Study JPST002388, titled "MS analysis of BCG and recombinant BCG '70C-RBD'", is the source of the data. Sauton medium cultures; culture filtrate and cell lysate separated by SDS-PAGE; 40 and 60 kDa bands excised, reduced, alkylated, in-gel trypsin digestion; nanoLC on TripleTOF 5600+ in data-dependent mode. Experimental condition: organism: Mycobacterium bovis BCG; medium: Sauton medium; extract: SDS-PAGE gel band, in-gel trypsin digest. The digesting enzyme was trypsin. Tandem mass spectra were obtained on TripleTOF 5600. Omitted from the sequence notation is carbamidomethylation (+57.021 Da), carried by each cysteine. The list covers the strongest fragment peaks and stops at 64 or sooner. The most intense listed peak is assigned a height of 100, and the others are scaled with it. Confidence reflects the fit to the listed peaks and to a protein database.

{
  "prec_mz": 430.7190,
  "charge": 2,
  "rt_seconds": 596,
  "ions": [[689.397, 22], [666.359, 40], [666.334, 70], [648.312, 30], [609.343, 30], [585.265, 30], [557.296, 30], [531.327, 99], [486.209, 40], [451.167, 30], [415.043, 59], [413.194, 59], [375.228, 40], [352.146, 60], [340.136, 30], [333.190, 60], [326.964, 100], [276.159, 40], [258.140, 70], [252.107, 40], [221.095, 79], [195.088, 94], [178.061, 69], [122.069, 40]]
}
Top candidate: GHGYAVEK
Chance of being right: 90%
Matched intensity: 38% | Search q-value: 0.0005 | Neutral mass: 859.423 Da | Residues the ladder does not order: G1-H2, Y4-A5, E7-K8
Fragment ions: 276.16 y2 | 375.23 y3 | 609.34 y5 | 666.33 y6 | 195.09 b2 | 252.11 b3 | 486.21 b5 | 585.27 b6 | 258.14 y2-H2O | 648.31 y6-H2O